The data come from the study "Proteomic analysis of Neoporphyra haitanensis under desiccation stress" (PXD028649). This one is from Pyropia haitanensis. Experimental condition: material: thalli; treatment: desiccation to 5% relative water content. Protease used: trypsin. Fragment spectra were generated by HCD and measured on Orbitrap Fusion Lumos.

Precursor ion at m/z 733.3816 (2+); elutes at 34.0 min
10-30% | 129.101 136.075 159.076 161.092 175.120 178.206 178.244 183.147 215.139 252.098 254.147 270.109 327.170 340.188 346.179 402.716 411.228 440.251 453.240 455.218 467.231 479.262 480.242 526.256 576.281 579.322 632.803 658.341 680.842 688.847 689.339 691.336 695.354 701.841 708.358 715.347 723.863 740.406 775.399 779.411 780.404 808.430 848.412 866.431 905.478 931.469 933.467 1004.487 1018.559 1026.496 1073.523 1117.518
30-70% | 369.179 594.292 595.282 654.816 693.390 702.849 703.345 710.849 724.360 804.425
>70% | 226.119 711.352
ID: ITPQPGVDPIEASAA (probable, 85%)
Modified residues: none; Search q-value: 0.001; Cleavage: one end was not made by the enzyme; Order not fixed by the main ion series: I1-T2, P3-Q4, P5-V7, E11-S13
Fragment matches: 693.390 = b(7), 161.092 = y(2), 1018.559 = b(10), 1026.496 = y(11), 440.251 = b(4), 215.139 = b(2), 905.478 = b(9), 658.341 = y(7), 808.430 = b(8)